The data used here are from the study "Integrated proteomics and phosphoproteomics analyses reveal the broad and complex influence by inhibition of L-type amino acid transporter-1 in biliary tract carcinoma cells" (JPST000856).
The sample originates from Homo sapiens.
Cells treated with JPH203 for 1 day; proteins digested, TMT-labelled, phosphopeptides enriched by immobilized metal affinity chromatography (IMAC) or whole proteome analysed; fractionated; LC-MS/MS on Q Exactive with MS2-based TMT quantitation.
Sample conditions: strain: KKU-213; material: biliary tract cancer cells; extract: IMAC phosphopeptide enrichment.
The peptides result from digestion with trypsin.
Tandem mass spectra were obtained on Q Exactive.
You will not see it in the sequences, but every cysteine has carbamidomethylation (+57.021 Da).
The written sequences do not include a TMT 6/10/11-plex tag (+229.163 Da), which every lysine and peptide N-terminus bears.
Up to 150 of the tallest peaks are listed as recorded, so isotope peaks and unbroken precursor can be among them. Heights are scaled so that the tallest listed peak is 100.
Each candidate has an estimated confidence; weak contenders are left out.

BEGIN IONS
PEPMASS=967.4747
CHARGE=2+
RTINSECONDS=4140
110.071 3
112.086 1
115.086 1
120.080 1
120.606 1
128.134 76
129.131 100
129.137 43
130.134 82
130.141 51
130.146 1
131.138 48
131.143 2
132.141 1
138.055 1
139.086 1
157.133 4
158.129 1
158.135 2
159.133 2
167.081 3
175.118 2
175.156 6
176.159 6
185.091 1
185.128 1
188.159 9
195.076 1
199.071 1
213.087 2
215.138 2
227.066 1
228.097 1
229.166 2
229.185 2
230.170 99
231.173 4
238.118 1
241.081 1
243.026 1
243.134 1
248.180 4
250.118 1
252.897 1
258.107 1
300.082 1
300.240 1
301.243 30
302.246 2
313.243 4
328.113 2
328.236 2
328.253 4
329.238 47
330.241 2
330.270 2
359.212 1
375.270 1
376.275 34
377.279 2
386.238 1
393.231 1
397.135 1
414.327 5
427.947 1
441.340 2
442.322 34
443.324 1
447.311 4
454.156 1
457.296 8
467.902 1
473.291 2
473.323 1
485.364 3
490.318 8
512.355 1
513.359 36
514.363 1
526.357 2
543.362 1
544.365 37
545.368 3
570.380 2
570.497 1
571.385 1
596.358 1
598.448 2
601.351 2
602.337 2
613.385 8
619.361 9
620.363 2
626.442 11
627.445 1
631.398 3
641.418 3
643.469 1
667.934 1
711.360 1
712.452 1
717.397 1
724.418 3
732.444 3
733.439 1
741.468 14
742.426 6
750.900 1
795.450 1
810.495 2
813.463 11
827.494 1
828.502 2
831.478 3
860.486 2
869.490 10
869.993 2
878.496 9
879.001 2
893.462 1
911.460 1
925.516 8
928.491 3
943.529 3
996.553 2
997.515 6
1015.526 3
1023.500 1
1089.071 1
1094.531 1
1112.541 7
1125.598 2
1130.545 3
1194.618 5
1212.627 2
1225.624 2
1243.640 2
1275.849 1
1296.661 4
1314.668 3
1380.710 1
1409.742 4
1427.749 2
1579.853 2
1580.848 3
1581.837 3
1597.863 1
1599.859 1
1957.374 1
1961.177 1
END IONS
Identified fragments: reporter (128.134), reporter (129.131), reporter (129.137), reporter (130.134), reporter (130.141), reporter (130.146), reporter (131.138), reporter (131.143), reporter M+1 (132.141), internal IA-CO (157.133), internal IA (185.128), cleaved tag (230.170), cleaved tag M+1 (231.173), a1 (301.243), a1 M+1 (302.246), b1 (329.238), b1 M+1 (330.241), y1 (376.275), y1 M+1 (377.279), a2 (414.327), b2 (442.322), b2 M+1 (443.324), y2 (447.311), a3 (485.364), b3 (513.359), b3 M+1 (514.363), y3-H2O (526.357), y3 (544.365), y3 M+1 (545.368), a4 (598.448), y4-H3PO4 (613.385), b4 (626.442), b4 M+1 (627.445), y4 (711.360), b5 (741.468), y5-H3PO4 (742.426), b6-H3PO4 (810.495), y6-H3PO4 (813.463), b7-H3PO4 (925.516), y7-H3PO4 (928.491), b8-H3PO4 (996.553), b7 (1023.500), b8 (1094.531), b9-H3PO4 (1125.598)
Suggested sequence: VIAIDS[+79.9663]DAES[+79.9663]PAK
Confidence: high, 99%
Could also be: nothing close
PTMs: phosphorylation on S6 and phosphorylation on S10; Backbone bonds with an ion: 11 of 12